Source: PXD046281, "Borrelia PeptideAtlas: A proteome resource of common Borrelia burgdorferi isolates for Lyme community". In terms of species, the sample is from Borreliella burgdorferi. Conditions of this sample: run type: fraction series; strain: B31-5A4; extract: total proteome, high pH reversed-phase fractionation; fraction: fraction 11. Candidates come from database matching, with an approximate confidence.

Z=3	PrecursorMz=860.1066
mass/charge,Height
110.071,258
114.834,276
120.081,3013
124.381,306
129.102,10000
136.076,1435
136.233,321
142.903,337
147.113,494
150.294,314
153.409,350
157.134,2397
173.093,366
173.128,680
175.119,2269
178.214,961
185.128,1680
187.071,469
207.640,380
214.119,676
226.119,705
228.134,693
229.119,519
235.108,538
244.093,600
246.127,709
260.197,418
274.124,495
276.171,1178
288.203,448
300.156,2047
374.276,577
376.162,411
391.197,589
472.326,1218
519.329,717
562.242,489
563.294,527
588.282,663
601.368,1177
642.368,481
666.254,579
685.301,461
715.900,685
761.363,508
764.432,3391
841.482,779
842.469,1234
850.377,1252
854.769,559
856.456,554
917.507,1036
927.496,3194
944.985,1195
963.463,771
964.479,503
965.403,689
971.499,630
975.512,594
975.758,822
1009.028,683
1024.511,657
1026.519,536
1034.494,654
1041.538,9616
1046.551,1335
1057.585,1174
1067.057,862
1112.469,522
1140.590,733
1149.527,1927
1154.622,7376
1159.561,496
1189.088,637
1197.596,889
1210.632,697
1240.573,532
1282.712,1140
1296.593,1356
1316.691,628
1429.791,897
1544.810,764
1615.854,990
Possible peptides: {"ALDFDKC[+57.0215]IADFKINYYEALLR": 0.99}
Elemental formula: C119H180N28O34S | Bond coverage: 17 of 20 | Measured neutral mass: 2577.298 Da | Stretches of unproven order: A1-L2, F4-D5, A18-L19
What each peak is:
1041.54	y8
1154.62	y9
764.43	y6
927.50	y7
120.08	immonium F
157.13	a2
175.12	y1
300.16	b3
1149.53	b10
185.13	b2
136.08	immonium Y
1296.59	b11
850.38	b7
472.33	y4
944.99	y15++
276.17	internal FK
601.37	y5
1282.71	y10
1615.85	y13
1429.79	y11
1197.60	y19++
963.46	b8
1544.81	y12
246.13	internal C[+57.0215]I-CO
228.13	internal IN
1009.03	y16++
1024.51	y8-NH3
1034.49	b9
1189.09	y19-NH3++
391.20	internal FDK
856.46	y14-NH3++
229.12	internal LD
964.48	b8 M+1
274.12	internal C[+57.0215]I
187.07	internal AD
288.20	y2